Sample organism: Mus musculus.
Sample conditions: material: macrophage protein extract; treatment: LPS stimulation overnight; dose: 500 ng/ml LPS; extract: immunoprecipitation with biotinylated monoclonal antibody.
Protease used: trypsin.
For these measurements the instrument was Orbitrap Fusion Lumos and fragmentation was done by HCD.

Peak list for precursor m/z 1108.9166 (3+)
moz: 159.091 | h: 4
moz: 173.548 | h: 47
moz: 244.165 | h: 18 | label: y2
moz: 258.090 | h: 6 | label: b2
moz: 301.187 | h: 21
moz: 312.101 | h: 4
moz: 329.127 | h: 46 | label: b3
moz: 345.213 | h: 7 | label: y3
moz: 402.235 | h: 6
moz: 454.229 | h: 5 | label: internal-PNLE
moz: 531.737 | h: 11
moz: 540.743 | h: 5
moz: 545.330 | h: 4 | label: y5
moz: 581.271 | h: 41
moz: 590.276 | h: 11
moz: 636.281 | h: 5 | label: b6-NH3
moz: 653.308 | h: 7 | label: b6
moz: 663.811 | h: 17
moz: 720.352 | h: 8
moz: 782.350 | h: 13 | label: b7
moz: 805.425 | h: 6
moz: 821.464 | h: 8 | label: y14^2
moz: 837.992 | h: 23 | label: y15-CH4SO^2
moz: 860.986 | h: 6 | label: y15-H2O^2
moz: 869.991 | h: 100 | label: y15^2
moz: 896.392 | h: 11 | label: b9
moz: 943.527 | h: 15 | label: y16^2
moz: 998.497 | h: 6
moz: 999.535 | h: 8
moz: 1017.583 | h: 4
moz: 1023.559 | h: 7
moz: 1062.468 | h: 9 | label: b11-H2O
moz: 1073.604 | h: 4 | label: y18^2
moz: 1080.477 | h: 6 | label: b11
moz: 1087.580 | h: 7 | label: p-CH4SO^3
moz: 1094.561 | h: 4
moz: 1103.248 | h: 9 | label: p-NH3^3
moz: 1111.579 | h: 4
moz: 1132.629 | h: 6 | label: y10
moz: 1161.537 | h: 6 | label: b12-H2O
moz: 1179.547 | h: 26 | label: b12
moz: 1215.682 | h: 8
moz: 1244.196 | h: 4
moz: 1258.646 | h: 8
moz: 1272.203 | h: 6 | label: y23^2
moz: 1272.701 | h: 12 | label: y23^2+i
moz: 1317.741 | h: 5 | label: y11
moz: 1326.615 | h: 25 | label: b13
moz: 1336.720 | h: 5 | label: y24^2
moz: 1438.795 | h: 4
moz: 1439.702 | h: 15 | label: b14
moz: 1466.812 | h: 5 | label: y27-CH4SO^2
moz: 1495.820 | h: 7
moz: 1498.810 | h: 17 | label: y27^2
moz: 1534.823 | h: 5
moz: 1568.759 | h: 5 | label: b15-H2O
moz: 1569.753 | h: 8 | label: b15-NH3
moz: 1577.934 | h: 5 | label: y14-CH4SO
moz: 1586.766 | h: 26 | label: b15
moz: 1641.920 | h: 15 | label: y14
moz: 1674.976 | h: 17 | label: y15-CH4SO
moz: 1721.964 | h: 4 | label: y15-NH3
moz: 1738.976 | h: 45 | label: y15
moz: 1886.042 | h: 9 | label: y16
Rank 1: C[+57.0215]PAPNLEGGPSVFIFPPNIK[+57.0215]DVLM[+15.9949]ISLTPK
Confidence in the match: leaning, 65%
Other candidates: PC[+57.0215]APNLEGGPSVFIFPPNIK[+57.0215]DVLM[+15.9949]ISLTPK (doubtful, 25%)
Two adjacent residues could be the other way round.